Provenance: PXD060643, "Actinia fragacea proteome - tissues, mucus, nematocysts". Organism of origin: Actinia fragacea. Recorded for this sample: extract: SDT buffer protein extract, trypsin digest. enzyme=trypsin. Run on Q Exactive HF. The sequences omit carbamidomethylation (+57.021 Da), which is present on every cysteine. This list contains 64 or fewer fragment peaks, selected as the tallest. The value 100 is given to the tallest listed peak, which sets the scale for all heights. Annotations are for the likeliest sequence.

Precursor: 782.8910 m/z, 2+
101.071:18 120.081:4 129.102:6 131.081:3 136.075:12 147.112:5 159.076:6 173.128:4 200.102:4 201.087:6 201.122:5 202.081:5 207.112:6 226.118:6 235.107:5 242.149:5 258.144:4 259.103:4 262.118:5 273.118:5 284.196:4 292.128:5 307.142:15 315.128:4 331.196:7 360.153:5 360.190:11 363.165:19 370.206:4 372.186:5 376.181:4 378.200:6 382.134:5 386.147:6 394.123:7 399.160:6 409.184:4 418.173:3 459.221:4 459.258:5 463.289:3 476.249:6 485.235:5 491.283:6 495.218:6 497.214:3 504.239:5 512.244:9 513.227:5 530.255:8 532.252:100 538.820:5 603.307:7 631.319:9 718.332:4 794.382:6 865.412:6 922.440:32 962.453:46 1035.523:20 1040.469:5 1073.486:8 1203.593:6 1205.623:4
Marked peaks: 147.112 is y1 +K, 307.142 is y2 +C, 532.252 is y4 +PQ, 631.319 is y5 +V, 794.382 is y6 +Y, 865.412 is y7 +A, 922.440 is y8 +G, 1035.523 is y9 +I, 1205.623 is y11 +GL, 159.076 is b2 +SA, 273.118 is b3 +N, 360.153 is b4 +S, 530.255 is b6 +GL, 129.102 is y1-H2O, 418.173 is y3-NH3, 399.160 is b5-H2O, 512.244 is b6-H2O, 513.227 is b6-NH3, 131.081 is a2, 202.081 is internal NS, 207.112 is internal AY-CO, 226.118 is internal PQ, 235.107 is internal AY, 242.149 is internal IGA, 258.144 is internal SGL, 259.103 is internal NSG, 284.196 is internal GLI, 292.128 is internal GAY, 360.190 is internal YVP, 372.186 is internal NSGL, 386.147 is internal PQC, 101.071 is imm. Q, 136.075 is imm. Y
Proposed peptide: SANSGLIGAYVPQCK
Conf.: 99%
Mods: only the fixed ones | Formula: C67H109N19O22S | Monoisotopic mass: 1563.7715 Da | Share of listed intensity explained: 62% | Backbone bonds with an ion: 11 of 14 | Observed mass: 1563.767 Da | Order not fixed by the main ion series: S1-A2, G5-L6, P12-Q13